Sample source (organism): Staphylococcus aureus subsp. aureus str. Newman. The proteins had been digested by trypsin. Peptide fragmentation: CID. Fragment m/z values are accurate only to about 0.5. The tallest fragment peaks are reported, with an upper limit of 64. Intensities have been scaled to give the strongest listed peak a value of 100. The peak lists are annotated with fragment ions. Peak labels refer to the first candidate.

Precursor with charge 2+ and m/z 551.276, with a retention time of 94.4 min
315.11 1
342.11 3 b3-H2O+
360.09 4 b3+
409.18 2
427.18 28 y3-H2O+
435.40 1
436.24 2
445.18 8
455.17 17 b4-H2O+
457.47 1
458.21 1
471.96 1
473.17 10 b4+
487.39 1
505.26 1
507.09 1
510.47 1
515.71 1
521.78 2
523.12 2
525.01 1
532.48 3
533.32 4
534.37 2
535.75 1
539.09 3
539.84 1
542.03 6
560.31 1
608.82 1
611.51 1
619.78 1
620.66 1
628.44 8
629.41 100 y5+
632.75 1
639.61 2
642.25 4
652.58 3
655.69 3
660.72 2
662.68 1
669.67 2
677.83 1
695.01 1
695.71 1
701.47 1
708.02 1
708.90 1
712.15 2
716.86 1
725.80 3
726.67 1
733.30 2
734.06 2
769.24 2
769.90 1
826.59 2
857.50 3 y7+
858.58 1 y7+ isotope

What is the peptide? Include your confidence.
EDDIPSFIR(+10) [99%]

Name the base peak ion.
m/z 629.41 = y5+; the last 5 residues (PSFIR), charge 1+.

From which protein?
Cell division protein FtsZ (ftsZ, P0A031), residues 370 to 378; it is shared, with other genes numbering 1.